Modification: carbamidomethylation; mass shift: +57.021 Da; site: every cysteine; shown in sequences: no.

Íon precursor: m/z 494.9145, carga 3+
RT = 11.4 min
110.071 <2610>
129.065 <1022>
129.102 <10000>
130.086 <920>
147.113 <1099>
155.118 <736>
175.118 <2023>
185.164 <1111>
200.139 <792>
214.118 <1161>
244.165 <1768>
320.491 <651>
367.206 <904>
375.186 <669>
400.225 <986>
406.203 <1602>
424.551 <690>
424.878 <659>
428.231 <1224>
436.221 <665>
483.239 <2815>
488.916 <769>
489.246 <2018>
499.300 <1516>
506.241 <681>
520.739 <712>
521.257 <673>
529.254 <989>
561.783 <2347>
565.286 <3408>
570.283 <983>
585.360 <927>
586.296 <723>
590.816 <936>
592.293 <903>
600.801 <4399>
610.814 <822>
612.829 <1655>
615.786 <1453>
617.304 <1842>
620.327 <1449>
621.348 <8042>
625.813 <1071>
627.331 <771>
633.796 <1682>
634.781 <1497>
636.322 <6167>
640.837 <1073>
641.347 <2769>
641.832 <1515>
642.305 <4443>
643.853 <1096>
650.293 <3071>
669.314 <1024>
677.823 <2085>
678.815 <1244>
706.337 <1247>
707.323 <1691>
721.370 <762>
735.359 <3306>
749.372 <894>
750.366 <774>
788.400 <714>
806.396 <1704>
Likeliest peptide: KAPENHADTIGSSR
Reliability: 99%
Other candidates: n/a
Modified residues: none; Bonds covered: 8 of 13; Observed mass: 1481.722 Da
Matched peaks: 642.305: y12(2+) | 735.359: y7 | 110.071: immonium H | 677.823: y13(2+) | 175.118: y1 | 806.396: y8 | 633.796: y12-NH3(2+) | 406.203: y4 | 620.327: y6 | 669.314: y13-NH3(2+) | 529.254: y10(2+) | 200.139: b2 | 488.916: parent-H2O(3+) | 520.739: y10-NH3(2+)

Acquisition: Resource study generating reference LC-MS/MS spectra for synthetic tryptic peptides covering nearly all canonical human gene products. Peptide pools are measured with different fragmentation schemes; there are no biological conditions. Conditions of this sample: run type: standard. The experiment used HCD for fragmentation. No biological sample was used; the peptides were synthesised.